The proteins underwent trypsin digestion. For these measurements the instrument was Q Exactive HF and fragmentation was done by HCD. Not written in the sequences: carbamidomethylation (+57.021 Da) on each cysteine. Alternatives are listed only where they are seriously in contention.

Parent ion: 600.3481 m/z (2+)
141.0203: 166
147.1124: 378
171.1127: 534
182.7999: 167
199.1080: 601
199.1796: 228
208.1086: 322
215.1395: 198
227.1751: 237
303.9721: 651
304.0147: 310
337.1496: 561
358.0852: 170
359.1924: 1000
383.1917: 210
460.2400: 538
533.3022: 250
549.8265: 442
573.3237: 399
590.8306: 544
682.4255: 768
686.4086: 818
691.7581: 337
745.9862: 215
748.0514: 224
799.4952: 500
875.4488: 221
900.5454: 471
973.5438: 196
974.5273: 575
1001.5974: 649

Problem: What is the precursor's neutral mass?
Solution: (m/z − 1.00728) × 2 = 1198.682 Da.

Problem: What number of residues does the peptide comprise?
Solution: 11 residues long.

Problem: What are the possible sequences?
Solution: TPTTILLTPDK
Est. probability: 99%

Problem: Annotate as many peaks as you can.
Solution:
m/z 359.1924: y3+
m/z 686.4086: y6+
m/z 1001.5974: y9+
m/z 199.1080: b2+
m/z 460.2400: y4+
m/z 171.1127: a2+
m/z 799.4952: y7+
m/z 900.5454: y8+
m/z 549.8265: y10++
m/z 573.3237: y5+
m/z 147.1124: y1+
m/z 227.1751: int. IL
m/z 199.1796: int. IL-CO
m/z 383.1917: b4-H2O+
m/z 215.1395: int. TI

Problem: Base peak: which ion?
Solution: The peak at m/z 359.1924 belongs to y3+, i.e. the last 3 residues (PDK), charge 1+.

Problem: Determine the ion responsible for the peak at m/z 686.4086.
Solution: m/z 686.4086 = y6+; the last 6 residues (LLTPDK), charge 1+.

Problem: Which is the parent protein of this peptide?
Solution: Heat shock 70 kDa protein 12A isoform X1 (hspa12a, A0AC58HNR1), residues 97 to 107.

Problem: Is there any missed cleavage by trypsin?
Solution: No site was missed.